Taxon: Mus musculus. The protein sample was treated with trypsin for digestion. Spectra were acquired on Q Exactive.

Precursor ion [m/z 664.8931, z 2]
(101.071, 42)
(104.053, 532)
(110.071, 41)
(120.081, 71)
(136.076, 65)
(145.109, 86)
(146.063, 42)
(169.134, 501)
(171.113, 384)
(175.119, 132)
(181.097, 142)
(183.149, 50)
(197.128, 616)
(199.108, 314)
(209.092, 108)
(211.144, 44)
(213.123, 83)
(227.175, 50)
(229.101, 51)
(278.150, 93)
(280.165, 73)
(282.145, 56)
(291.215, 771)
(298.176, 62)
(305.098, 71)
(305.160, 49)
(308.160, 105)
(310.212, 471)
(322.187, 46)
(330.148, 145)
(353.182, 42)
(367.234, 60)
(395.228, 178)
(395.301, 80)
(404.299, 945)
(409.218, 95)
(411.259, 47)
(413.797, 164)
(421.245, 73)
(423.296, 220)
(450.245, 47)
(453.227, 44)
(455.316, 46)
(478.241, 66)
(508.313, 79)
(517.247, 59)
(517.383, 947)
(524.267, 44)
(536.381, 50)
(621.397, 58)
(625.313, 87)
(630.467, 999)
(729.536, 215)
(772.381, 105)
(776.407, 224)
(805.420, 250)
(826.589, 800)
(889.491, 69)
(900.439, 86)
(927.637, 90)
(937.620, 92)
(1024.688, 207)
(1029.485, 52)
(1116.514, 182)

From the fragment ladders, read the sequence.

Precursor m/z = 664.8931, charge = 2+, neutral mass = 1327.772 Da.

y series, reading in from the C-terminus, initial value water plus a proton (19.018):
y1 291.215: +272.197 = K(+144.10)
y2 404.299: +113.084 = L/I
y3 517.383: +113.084 = L/I
y4 630.467: +113.084 = L/I
y5 729.536: +99.069 = V
y6 826.589: +97.053 = P
y7 927.637: +101.048 = T
y8 1024.688: +97.051 = P
Gap from the last y ion to MH+: 304.09 = an unassigned stretch

Together the steps give [gap 304.09]PTPVLLLK[iTRAQ4plex], with each open stretch written as its mass. L is written for L/I.

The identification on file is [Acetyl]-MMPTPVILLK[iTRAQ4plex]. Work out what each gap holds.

304.09 Da is [Acetyl]-MM, whose residues add up to 304.092.
The whole peptide comes to 1327.773 Da, against 1327.772 measured.

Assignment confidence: 0.99
Interpreted peaks: 630.467 (y4); 517.383 (y3); 404.299 (y2); 826.589 (y6); 291.215 (y1); 197.128 (internal-PV); 104.053 (imm(M)); 169.134 (internal-PV-CO); 310.212 (internal-PVI); 171.113 (internal-PT-CO); 199.108 (internal-PT); 423.296 (internal-PVIL); 729.536 (y5); 1024.688 (y8); 395.228 (internal-PTPV); 413.797 (y6++); 330.148 (internal-MPT); 181.097 (internal-PT-H2O); 927.637 (y7); 145.109 (tag ion); 508.313 (internal-PTPVI); 280.165 (internal-TPV-H2O); 305.098 (b2); 298.176 (internal-TPV); 621.397 (internal-PTPVIL); 229.101 (internal-MP); 227.175 (internal-IL); 536.381 (internal-PVILL); 411.259 (internal-TPVI); 455.316 (y7-H2O++); 146.063 (a1)